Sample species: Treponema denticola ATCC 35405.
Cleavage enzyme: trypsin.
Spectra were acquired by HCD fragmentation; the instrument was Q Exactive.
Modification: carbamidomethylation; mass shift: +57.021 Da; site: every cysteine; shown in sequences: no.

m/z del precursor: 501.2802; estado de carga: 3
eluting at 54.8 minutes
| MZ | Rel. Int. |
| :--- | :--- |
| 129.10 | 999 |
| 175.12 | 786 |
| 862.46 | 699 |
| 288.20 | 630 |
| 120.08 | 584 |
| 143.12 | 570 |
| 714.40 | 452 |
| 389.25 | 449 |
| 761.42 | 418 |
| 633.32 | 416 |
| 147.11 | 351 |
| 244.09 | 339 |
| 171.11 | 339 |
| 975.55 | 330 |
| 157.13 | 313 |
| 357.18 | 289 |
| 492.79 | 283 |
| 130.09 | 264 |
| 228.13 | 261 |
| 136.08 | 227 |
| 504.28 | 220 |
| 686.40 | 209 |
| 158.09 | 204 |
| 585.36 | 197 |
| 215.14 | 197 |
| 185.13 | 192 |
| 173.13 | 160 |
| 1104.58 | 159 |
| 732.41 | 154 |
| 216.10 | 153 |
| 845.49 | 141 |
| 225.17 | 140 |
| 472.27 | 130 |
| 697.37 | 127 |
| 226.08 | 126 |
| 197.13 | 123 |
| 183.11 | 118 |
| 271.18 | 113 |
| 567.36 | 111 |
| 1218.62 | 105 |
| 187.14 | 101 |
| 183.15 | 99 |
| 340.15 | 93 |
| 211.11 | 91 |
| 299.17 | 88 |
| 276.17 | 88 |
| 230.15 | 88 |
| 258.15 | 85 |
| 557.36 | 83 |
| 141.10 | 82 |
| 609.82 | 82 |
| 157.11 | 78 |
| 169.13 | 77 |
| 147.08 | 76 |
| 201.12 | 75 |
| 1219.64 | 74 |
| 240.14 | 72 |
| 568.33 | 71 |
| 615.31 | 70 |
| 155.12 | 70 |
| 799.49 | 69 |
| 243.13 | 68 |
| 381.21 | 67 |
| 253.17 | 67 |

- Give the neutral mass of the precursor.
  1500.819 Da, found by subtracting 1.00728 from the m/z and multiplying the difference by 3.

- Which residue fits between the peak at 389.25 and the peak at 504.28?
  For a gap of 115.03, the match is aspartate (D), with residue mass 115.03.

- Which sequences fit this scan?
  VALNELTKEDLTR - confident

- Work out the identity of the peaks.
  143.12 = a2 | 157.11 = y1-H2O | 158.09 = y1-NH3 | 171.11 = b2 | 175.12 = y1 | 276.17 = y2 | 299.17 = internal ALN | 357.18 = internal LNE | 381.21 = y6²⁺ | 389.25 = y3 | 504.28 = y4 | 609.82 = y10²⁺ | 615.31 = y5-H2O | 633.32 = y5 | 761.42 = y6 | 862.46 = y7 | 975.55 = y8 | 1104.58 = y9 | 1218.62 = y10

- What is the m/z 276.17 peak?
  The ion y2 accounts for m/z 276.17: the last 2 residues (TR), charge 1+.

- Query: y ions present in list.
  y1, y2, y3, y4, y5, y6, y7, y8, y9 and y10.

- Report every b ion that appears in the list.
  b2.